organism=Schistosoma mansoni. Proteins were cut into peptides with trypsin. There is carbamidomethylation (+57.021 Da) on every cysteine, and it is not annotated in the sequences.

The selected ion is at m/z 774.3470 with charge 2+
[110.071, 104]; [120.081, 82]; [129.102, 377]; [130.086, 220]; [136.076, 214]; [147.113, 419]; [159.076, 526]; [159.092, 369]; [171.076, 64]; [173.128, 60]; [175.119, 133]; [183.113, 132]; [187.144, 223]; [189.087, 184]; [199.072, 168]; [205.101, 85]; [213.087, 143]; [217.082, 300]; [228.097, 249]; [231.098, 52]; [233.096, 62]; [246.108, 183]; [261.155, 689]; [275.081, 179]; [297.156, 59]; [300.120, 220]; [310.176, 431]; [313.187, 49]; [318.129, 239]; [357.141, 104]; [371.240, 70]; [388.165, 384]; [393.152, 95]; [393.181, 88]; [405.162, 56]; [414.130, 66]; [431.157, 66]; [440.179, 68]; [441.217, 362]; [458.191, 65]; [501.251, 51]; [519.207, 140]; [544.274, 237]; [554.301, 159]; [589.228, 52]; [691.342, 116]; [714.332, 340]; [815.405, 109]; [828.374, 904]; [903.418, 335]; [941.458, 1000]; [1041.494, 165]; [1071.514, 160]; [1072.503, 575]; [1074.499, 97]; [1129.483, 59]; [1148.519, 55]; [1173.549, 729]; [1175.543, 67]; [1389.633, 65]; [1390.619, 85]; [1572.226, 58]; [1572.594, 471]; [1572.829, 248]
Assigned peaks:
- y1+ +K, 147.113
- y2+ +Y, 310.176
- y3+ +M, 441.217
- y4+ +L, 554.301
- y5+ +C, 714.332
- y6+ +N, 828.374
- y7+ +L, 941.458
- y8+ +M, 1072.503
- y9+ +T, 1173.549
- y11+ +SE, 1389.633
- b2+ +SA, 159.076
- b3+ +S, 246.108
- y1-H2O+, 129.102
- y1-NH3+, 130.086
- b3-H2O+, 228.097
- b4-H2O+, 357.141
- b5-H2O+, 458.191
- b6-H2O+, 589.228
- internal SE-CO, 189.087
- internal SE-H2O, 199.072
- internal TM-CO, 205.101
- internal ET-H2O, 213.087
- internal SE, 217.082
- internal ET, 231.098
- internal TM, 233.096
- internal NC, 275.081
- internal SET-H2O, 300.120
- internal SET, 318.129
- internal LNC, 388.165
- internal CLM, 405.162
- internal LNCL, 501.251
- internal MLNC, 519.207
- Y immonium, 136.076
Likeliest peptide: SASETMLNCLMYK (0.99)
Mods: only the fixed ones
Precursor error: -2.3 ppm
Intensity explained: 66%
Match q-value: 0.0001
Measured neutral mass: 1546.679 Da